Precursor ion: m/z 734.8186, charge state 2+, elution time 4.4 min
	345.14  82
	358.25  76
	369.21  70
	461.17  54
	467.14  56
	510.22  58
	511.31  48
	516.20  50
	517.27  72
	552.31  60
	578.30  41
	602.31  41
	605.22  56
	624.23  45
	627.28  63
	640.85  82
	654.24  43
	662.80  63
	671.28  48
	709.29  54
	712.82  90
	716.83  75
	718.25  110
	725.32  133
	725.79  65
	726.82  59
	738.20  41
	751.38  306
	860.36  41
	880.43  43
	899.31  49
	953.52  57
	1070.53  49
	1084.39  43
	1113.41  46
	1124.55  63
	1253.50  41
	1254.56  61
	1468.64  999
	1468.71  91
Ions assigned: 517.27 y4, 751.38 y6 +PH, 880.43 y7 +E, 345.14 b3 +[+57.0215]-SAE, 718.25 b6 +DEE, 605.22 b10(2+)
Top hit: [+57.0215]-SAEDEEPHC[+57.0215]PLK
Posterior probability: 70%
Precursor neutral mass: 1467.623 Da

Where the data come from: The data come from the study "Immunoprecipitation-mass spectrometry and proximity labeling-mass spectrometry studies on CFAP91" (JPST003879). Sample from Mus musculus. Recorded for this sample: method: nanoLC-MS/MS, timsTOF Pro. Enzyme used for proteolysis: trypsin.